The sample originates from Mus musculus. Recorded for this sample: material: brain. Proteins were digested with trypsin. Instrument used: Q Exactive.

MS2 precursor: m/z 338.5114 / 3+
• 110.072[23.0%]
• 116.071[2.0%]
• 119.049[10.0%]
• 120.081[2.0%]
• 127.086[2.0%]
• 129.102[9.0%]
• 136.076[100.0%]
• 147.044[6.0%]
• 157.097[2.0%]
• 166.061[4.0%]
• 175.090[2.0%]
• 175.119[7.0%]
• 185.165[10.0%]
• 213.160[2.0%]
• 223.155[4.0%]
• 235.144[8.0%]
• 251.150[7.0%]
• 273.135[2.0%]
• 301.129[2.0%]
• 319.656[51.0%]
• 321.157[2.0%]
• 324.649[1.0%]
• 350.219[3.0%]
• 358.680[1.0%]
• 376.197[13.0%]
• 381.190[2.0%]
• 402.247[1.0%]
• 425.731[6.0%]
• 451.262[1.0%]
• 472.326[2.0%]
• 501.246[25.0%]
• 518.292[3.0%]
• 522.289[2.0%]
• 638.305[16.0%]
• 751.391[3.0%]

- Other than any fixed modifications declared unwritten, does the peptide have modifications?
  Nope.

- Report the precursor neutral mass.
  1012.512 Da, i.e. (m/z − 1.00728) × 3.

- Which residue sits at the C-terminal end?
  Arginine, symbol R.

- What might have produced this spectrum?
  YVLHYYR
P(correct): 0.99

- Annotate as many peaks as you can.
  110.072 immonium H | 136.076 immonium Y | 175.119 y1 | 185.165 internal VL-CO | 213.160 internal VL | 223.155 internal LH-CO | 235.144 a2 | 251.150 internal LH | 273.135 internal HY-CO | 301.129 internal HY | 319.656 y4++ | 321.157 y2-NH3 | 350.219 internal VLH | 376.197 y5++ | 425.731 y6++ | 501.246 y3 | 638.305 y4 | 751.391 y5

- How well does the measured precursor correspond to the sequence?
  Calculation gives m/z 338.5116, hence an error of -0.7 ppm.